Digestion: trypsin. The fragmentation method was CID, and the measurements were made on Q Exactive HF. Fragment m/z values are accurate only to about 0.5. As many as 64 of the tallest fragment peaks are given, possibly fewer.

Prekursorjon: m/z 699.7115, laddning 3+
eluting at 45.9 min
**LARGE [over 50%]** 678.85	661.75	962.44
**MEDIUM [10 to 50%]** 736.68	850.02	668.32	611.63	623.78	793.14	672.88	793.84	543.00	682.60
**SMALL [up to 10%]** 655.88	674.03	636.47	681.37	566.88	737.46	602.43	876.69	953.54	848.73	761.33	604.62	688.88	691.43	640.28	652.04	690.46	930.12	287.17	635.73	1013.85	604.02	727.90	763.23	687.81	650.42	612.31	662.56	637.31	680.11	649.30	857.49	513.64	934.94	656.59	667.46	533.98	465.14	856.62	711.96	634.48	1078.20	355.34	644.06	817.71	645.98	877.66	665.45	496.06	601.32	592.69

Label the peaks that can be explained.
543.00 y9^2+
566.88 y14^3+
602.43 y10-H2O^2+
611.63 y10^2+
623.78 y16^3+
661.75 y17^3+
668.32 y11^2+
736.68 y12^2+
793.14 y13^2+
857.49 y7
876.69 b8
877.66 b8 M+1
962.44 b17^2+

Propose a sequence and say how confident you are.
DNGLLLHIHRAM(+15.99)HAVIDR (99%)

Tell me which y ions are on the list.
y7, y9, y10, y11, y12, y13, y14, y16 and y17.

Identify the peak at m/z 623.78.
You are looking at y16^3+ at m/z 623.78, which corresponds to the last 16 residues (GLLLHIHRAMHAVIDR), charge 3+.

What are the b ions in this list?
b8 and b17.